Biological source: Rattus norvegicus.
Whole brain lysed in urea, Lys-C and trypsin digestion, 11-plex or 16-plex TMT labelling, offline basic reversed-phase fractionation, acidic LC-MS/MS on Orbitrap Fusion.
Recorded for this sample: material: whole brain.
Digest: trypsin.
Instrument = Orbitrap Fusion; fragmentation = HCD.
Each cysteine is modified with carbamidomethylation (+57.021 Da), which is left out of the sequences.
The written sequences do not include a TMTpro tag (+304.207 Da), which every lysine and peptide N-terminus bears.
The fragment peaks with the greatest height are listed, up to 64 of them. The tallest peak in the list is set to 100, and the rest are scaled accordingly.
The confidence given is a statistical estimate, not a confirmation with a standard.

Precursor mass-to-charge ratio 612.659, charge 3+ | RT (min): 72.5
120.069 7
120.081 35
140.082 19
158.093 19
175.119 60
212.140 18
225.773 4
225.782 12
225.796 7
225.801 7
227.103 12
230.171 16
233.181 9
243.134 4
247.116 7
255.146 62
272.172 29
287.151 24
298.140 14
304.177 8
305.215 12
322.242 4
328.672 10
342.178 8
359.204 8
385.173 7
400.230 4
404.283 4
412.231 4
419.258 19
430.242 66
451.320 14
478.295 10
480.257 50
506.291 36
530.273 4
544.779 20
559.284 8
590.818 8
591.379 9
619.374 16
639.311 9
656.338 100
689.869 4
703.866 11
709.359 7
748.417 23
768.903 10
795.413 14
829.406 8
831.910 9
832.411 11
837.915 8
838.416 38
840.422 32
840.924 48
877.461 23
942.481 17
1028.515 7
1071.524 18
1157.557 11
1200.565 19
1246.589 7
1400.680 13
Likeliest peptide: NSLEEFRPEASPR (prob. 0.99)
Modified residues: only the fixed ones | Theoretical neutral mass: 1834.9498 Da | Matched intensity: 69% | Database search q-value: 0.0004 | From protein: Transmembrane and coiled-coil domain family 3 (Tmcc3, A0ABK0LNJ4) | Residues: 269-281 | Taxon: Rattus norvegicus | Measured neutral mass: 1834.955 Da
Labelled peaks:
| m/z | ion |
|---|---|
| 656.338 | y6 |
| 430.242 | y4 |
| 255.146 | y2-NH3 |
| 175.119 | y1 |
| 480.257 | y8++ |
| 506.291 | b2 |
| 120.081 | immonium F |
| 272.172 | y2 |
| 748.417 | b4 |
| 877.461 | b5 |
| 544.779 | y9++ |
| 419.258 | b1 |
| 158.093 | y1-NH3 |
| 1200.565 | y10-NH3 |
| 1071.524 | y9-NH3 |
| 942.481 | y8-NH3 |
| 619.374 | b3 |
| 795.413 | y7-NH3 |
| 298.140 | PEA internal |
| 1400.680 | y12-NH3 |
| 227.103 | PE internal |
| 305.215 | tag ion |
| 703.866 | b9++ |
| 478.295 | a2 |
| 328.672 | y6++ |
| 591.379 | a3 |
| 639.311 | y6-NH3 |
| 304.177 | FR internal |
| 559.284 | y5 |
| 359.204 | y3 |
| 590.818 | b7++ |
| 342.178 | y3-NH3 |
| 709.359 | y12++ |
| 385.173 | PEAS internal |
| 530.273 | EFRP internal |
| 243.134 | LE internal |
| 412.231 | y4-H2O |